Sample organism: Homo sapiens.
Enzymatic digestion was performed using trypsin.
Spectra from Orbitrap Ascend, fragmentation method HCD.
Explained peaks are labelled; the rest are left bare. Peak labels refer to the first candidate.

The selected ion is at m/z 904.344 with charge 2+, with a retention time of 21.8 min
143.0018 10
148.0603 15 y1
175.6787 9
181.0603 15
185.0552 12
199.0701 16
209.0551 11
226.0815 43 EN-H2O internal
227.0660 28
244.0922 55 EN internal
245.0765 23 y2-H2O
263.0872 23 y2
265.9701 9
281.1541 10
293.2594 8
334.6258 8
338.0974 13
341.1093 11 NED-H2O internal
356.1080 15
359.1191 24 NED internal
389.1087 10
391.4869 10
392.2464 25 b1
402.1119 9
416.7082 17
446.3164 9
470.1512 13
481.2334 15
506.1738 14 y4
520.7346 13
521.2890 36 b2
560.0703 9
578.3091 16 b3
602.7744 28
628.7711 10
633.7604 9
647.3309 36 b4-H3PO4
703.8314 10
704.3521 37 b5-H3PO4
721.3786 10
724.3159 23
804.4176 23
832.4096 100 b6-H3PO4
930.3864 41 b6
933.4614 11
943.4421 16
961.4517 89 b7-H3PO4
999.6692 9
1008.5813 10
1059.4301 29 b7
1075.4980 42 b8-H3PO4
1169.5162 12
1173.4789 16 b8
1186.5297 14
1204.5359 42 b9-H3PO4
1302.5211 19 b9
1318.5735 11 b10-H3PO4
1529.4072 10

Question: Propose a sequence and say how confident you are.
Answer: (+304.21)-SEGS(+79.97)GQENENEDE (very strong, 99%)

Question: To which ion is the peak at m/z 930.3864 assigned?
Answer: Assignment for m/z 930.3864: b6, i.e. the first 6 residues (SEGSGQ), charge 1+.

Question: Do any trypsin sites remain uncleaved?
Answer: Zero missed sites.